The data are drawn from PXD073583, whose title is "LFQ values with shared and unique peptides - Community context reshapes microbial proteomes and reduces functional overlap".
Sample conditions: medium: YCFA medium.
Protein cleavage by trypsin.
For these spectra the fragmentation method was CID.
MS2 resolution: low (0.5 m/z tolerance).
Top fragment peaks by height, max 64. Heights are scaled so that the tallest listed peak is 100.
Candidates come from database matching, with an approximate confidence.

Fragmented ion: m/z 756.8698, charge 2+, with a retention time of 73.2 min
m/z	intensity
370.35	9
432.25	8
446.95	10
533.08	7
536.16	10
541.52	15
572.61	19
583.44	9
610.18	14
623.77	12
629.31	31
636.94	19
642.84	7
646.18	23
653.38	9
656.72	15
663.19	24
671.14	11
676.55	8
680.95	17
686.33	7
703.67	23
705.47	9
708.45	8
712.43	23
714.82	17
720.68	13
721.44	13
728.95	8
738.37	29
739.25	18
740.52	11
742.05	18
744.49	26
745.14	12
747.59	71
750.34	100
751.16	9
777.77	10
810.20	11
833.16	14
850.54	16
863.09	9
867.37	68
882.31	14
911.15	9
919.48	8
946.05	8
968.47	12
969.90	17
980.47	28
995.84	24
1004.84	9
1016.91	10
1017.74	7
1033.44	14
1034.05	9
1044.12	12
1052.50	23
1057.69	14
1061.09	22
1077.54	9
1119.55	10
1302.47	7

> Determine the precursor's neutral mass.
That works out to 1511.725 Da: (m/z − 1.00728) × 2.

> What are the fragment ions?
y5 = 663.19; y6 = 810.20; y7 = 867.37; y8 = 980.47; y10^2 = 583.44; b5 = 533.08; b8 = 850.54; y9-H2O = 1033.44; b6-NH3 = 629.31; b7-NH3 = 686.33; b6 or y5-NH3 = 646.18; precursor-H2O^2 = 747.59

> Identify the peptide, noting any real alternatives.
1) SLFNALGFTEEER | 99%